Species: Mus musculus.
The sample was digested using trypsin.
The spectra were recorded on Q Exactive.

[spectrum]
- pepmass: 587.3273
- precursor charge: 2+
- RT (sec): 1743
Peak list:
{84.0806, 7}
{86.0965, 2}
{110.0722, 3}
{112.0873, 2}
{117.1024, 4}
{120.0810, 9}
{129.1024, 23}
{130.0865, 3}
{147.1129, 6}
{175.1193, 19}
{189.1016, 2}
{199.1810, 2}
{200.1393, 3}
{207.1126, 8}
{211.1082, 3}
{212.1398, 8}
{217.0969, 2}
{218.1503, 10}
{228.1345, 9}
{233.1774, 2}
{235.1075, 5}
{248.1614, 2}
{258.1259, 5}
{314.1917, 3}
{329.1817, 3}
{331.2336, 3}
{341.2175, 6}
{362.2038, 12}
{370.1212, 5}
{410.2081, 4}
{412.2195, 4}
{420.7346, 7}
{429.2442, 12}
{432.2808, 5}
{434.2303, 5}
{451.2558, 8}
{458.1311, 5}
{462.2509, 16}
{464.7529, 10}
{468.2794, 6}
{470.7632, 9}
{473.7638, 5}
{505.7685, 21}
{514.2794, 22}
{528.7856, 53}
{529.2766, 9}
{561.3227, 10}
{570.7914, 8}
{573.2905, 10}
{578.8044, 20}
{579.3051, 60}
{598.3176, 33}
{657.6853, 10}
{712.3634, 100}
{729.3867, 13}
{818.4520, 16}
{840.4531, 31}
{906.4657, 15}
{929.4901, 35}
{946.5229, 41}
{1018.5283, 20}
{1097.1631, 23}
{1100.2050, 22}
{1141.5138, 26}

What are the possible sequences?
{"VQQEKETIAK": "99%"}

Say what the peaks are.
147.1129,y1
218.1503,y2
331.2336,y3
432.2808,y4
561.3227,y5
818.4520,y7
946.5229,y8
473.7638,y8++
228.1345,b2
514.2794,b9++
129.1024,y1-H2O
130.0865,y1-NH3
929.4901,y8-NH3
464.7529,y8-H2O++
528.7856,y9-H2O++
529.2766,y9-NH3++
211.1082,b2-NH3
505.7685,b9-NH3++
200.1393,a2
84.0806,K-NH3 immonium
86.0965,L/I immonium

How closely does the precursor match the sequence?
Expected m/z 587.3273; deviation 0.0 ppm.

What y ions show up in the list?
y1, y2, y3, y4, y5, y7 and y8.